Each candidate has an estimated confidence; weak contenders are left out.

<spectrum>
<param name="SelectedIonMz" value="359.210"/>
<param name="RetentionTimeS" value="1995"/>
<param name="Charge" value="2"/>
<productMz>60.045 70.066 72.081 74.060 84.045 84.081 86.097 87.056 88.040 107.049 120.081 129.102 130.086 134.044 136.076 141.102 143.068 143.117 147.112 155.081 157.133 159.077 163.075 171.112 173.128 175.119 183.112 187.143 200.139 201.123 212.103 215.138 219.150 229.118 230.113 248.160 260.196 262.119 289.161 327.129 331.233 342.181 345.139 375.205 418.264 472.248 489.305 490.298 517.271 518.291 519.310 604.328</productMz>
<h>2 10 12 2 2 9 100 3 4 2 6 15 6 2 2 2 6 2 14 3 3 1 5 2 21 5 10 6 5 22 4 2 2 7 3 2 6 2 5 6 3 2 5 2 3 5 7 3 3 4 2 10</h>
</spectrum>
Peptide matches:
* LDASAIK: 0.98
Modified residues: none
Share of listed intensity explained: 60%
Measured neutral mass: 716.405 Da
Annotated peaks:
- 60.045: imm. S
- 84.081: imm. K-NH3
- 86.097: imm. L/I
- 88.040: imm. D
- 129.102: y1-H2O
- 130.086: y1-NH3
- 147.112: y1
- 159.077: internal-AS
- 201.123: a2
- 212.103: internal-ASA-H2O
- 229.118: b2
- 230.113: internal-ASA
- 260.196: y2
- 331.233: y3
- 345.139: internal-DASA
- 418.264: y4
- 489.305: y5
- 604.328: y6

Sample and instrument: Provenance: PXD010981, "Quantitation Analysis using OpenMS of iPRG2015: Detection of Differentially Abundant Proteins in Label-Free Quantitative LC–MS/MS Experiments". The sample analysed here came from Saccharomyces cerevisiae. Conditions of this sample: strain: S288c (ATCC 204508); material: tryptic digest of whole cells with spiked-in protein digests; spike-in mixture: sample 1. The protease here was trypsin. Note that the data were acquired on Q Exactive with HCD fragmentation.